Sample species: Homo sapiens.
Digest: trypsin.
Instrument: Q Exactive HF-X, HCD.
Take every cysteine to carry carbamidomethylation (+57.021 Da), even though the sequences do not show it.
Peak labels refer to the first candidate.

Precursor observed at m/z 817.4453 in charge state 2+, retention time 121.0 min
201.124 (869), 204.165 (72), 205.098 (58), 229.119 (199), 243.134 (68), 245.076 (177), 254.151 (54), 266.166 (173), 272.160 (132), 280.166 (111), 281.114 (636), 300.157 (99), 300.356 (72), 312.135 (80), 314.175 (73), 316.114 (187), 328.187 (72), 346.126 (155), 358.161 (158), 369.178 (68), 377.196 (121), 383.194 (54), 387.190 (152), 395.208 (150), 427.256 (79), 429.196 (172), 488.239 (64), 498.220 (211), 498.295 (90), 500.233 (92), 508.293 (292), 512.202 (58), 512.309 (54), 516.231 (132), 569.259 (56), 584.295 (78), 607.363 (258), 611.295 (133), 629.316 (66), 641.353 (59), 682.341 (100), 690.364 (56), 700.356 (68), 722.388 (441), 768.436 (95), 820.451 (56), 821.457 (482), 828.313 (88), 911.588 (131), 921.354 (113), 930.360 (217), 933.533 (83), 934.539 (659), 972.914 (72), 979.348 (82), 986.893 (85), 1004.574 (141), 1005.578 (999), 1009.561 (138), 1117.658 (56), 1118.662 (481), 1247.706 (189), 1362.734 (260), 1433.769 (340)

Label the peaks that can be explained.
ion	m/z
b2	201.12
int. EL	243.13
int. DE	245.08
b3-H2O	254.15
y2	266.17
b3	272.16
int. LAD	300.16
int. ADE	316.11
int. LVD	328.19
int. DEL	358.16
b4-H2O	369.18
y3-H2O	377.20
b4	387.19
y3	395.21
int. ELAL	427.26
int. LADE	429.20
a5	488.24
b5-H2O	498.22
y4	508.29
b5	516.23
y5	607.36
b6	629.32
b7-H2O	682.34
b7	700.36
y6	722.39
y7	821.46
y8	934.54
y9	1005.58
y10	1118.66
y11	1247.71
y12	1362.73
y13	1433.77

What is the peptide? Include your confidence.
SLADELALVDVLEDK[+4.0251] [99%]

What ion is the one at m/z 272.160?
m/z 272.160 = b3; the first 3 residues (SLA), charge 1+.

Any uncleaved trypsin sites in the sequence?
It has none.